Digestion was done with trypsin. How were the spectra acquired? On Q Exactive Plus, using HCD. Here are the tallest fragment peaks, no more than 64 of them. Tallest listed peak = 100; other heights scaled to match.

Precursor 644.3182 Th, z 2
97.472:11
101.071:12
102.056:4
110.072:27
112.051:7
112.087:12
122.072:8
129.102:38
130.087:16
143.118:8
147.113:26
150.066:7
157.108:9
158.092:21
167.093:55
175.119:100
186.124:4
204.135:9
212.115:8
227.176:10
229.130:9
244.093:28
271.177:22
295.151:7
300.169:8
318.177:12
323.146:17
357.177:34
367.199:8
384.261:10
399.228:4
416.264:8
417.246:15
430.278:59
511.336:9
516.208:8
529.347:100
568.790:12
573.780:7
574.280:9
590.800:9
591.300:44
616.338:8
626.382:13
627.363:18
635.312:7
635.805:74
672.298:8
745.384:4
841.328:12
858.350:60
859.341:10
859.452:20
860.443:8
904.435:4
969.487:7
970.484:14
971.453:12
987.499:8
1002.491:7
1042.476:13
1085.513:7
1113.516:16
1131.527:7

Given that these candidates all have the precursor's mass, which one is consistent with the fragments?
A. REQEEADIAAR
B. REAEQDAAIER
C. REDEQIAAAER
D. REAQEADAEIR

It's A: REQEEADIAAR. Count of matched b and y ions: 11 for A, 5 for B, 4 for C and 5 for D.

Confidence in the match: near certain
Annotated peaks: 175.119 y1 | 635.805 p-NH3(2+) | 858.350 b7 | 430.278 y4 | 158.092 y1-NH3 | 1113.516 b10 | 1042.476 b9 | 112.087 immonium R-NH3 | 101.071 immonium Q | 841.328 b7-NH3 | 971.453 b8 | 157.108 y1-H2O | 229.130 y2-NH3 | 616.338 y6 | 672.298 b5 | 300.169 y3-NH3 | 1131.527 y10 | 635.312 p-H2O(2+) | 1002.491 y9 | 102.056 immonium E | 745.384 y7